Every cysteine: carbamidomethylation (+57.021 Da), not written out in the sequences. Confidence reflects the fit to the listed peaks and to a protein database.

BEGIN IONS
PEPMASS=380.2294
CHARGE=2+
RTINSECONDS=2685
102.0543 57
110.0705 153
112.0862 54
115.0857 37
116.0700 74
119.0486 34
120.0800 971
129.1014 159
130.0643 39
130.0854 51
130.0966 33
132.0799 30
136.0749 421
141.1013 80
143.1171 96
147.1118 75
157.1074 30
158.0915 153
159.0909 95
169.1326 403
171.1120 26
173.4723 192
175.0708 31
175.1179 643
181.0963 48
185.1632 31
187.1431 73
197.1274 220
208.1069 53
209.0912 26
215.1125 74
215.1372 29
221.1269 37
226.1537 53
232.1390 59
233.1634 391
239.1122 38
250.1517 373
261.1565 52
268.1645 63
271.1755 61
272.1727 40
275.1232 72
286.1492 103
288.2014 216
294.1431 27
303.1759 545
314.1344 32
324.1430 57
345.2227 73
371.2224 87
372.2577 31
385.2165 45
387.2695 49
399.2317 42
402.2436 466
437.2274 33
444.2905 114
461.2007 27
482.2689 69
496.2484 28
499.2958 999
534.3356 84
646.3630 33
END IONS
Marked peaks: {"175.1179": "y1 +R", "232.1390": "y2 +G", "303.1759": "y3 +A", "402.2436": "y4 +V", "499.2958": "y5 +P", "250.1517": "y5²⁺", "646.3630": "y6 +F", "261.1565": "b2 +LF", "157.1074": "y1-H2O", "158.0915": "y1-NH3", "215.1125": "y2-NH3", "286.1492": "y3-NH3", "385.2165": "y4-NH3", "482.2689": "y5-NH3", "233.1634": "a2", "371.2224": "prec-H2O²⁺", "143.1171": "internal-VA-CO", "169.1326": "internal-PV-CO", "171.1120": "internal-VA", "197.1274": "internal-PV", "268.1645": "internal-PVA", "112.0862": "immonium R-NH3", "120.0800": "immonium F"}
Interpretation: LFPVAGR (almost certain)
Mods: none | Elemental formula: C36H58N10O8 | Share of listed intensity explained: 67% | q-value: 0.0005 | Measured neutral mass: 758.444 Da | Stretches of unproven order: none

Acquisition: The specimen is from Labeo rohita. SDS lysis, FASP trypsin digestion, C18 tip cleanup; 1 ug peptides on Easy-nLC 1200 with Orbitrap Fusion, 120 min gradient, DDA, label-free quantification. Protein digestion was performed with trypsin. Recorded with HCD fragmentation (instrument: Orbitrap Fusion).